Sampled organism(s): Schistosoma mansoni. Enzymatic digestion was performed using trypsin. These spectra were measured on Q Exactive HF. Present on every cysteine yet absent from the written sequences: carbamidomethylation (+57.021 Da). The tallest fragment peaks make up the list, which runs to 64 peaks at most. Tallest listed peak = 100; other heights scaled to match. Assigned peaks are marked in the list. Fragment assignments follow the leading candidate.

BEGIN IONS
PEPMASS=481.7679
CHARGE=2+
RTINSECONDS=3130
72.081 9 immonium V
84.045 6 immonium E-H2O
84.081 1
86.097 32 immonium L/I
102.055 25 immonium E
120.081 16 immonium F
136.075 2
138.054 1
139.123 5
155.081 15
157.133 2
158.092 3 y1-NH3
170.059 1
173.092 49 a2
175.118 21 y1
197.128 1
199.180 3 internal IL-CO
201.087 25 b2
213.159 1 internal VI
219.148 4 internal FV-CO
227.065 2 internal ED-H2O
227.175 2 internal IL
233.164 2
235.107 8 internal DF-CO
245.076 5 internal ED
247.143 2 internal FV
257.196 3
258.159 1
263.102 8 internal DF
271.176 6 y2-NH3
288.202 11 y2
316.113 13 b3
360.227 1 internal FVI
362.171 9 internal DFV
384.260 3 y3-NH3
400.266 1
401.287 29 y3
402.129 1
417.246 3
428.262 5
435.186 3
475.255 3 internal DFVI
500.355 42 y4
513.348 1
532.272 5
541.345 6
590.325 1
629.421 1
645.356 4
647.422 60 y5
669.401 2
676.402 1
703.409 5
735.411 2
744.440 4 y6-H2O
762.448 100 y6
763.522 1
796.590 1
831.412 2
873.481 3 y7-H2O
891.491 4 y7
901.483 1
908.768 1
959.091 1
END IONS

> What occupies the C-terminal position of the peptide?
Arginine, i.e. R.

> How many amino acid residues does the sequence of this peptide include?
8 residues.

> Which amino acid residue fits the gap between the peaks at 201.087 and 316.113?
Delta = 115.026; match: aspartate (D) (residue mass 115.027).

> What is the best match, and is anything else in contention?
AEDFVILR
Confidence in the match: confident, 99%
Close rivals: -
Likely also present: RATVLAGELDELR [z=3] - y3 417.25, b4 428.26, y4 532.27, b5 541.35, y5 645.36, b7 669.40